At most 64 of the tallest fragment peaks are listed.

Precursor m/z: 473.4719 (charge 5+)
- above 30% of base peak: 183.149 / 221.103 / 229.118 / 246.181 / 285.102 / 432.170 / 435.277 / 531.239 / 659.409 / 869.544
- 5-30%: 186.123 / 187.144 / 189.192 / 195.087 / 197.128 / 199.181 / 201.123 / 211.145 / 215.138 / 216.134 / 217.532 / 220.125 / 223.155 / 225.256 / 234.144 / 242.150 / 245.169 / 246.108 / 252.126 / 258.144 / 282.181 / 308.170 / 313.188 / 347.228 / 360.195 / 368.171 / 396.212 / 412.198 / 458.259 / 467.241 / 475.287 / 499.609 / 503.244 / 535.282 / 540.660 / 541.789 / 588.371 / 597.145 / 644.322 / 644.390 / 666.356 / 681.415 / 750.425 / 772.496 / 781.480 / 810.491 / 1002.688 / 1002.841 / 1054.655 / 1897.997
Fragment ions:
- y2, 234.144
- y3, 347.228
- y4, 475.287
- y5, 588.371
- y6, 659.409
- y7, 772.496
- y8, 869.544
- y8 2+, 435.277
- y10, 1054.655
- y13 2+, 681.415
- y15 2+, 781.480
- b2, 285.102
- b3, 432.170
- b4, 531.239
- b5, 644.322
- y2-H2O, 216.134
- y4-NH3, 458.259
- y12-NH3 2+, 644.390
- b2-CH4SO, 221.103
- b3-CH4SO, 368.171
- b4-CH4SO, 467.241
- a4, 503.244
- internal-PL-CO, 183.149
- internal-GK, 186.123
- internal-IT-CO, 187.144
- internal-GH, 195.087
- internal-IT-H2O, 197.128
- internal-SL, 201.123
- internal-PL, 211.145
- internal-IT, 215.138
- internal-IQ, 242.150
- internal-TGS, 246.108
- internal-GSL, 258.144
- internal-PLA, 282.181
- internal-LGH, 308.170
- internal-AIQ, 313.188
Plausible peptides:
1) M[+15.9949]HFVITGSLGHIGKPLAIQLSK - 0.99
Modified residues: oxidation on M1; Formula: C108H179N29O28S; Calculated mass: 2362.3195 Da; Share of listed intensity explained: 70%; Bond coverage: 14 of 21; Protein's organism: Chlorobaculum tepidum; Order not fixed by the main ion series: M1-H2, T6-G7, S8-L9, G10-I12, G13-K14, S21-K22

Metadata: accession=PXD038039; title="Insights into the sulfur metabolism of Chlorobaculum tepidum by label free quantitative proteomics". The sample under study is from Chlorobaculum tepidum TLS. Sample details: material: whole cell lysate; time: 20 hours post incubation. The proteins were cleaved with trypsin. Frag. method: HCD.